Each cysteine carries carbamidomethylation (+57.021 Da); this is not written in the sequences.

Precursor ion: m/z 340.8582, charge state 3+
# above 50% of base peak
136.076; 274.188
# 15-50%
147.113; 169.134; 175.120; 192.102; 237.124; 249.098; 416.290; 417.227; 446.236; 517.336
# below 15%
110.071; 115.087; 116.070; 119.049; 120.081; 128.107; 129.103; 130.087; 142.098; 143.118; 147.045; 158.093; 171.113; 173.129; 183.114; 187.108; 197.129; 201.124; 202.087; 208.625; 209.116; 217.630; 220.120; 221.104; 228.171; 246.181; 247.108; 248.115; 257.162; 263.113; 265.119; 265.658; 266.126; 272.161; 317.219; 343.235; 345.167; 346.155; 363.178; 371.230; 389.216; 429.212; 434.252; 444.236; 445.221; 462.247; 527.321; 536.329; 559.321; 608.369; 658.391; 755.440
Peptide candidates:
1. QHPVIGDVR: 99%
Precursor mass error: +1.5 ppm | Explained intensity: 49% | Cleavages seen: 7 of 8 | Precursor neutral mass: 1019.553 Da | Order not fixed by the main ion series: Q1-H2
Peak assignments: imm(H) 110.071, int IG-CO 143.118, y1-NH3 158.093, int PV-CO 169.134, int IG 171.113, y1 175.120, int PV 197.129, b2-H2O 248.115, b2-NH3 249.098, y2-NH3 257.162, b2 266.126, y2 274.188, b3-H2O 345.167, b3-NH3 346.155, b3 363.178, y3 389.216, y4-NH3 429.212, a4 434.252, b4-H2O 444.236, b4-NH3 445.221, y4 446.236, b4 462.247, y5 559.321, y6 658.391, y7 755.440

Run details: Organism: Bombyx mori. Sample conditions: material: whole animal; time: pupa, day 3 post-pupation; stage: pupa. Proteins were cut into peptides with trypsin. Instrument and fragmentation method: Orbitrap Exploris 480, HCD.